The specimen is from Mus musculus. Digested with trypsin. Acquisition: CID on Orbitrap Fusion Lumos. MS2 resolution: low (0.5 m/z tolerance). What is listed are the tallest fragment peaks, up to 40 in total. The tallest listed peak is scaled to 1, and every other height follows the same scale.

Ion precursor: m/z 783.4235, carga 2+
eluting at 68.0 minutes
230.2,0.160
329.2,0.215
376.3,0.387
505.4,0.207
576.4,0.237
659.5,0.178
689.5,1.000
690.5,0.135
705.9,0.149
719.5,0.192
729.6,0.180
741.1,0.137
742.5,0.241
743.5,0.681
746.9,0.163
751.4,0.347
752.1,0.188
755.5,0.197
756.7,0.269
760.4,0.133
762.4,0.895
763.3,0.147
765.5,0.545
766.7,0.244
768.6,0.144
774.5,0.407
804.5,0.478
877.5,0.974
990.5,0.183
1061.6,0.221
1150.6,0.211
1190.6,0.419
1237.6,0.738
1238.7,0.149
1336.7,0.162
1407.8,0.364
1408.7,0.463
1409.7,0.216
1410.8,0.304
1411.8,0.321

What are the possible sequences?
1. (+229.16)-VSGSSDDLAEK(+229.16) - 0.99

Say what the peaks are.
376.3 -> y1; 505.4 -> y2; 576.4 -> y3; 689.5 -> y4; 804.5 -> y5; 1150.6 -> y9; 1237.6 -> y10; 329.2 -> b1; 762.4 -> b6; 877.5 -> b7; 990.5 -> b8; 1061.6 -> b9; 1190.6 -> b10; 774.5 -> precursor-H2O++; 690.5 -> y4 isotope; 763.3 -> b6 isotope; 1238.7 -> y10 isotope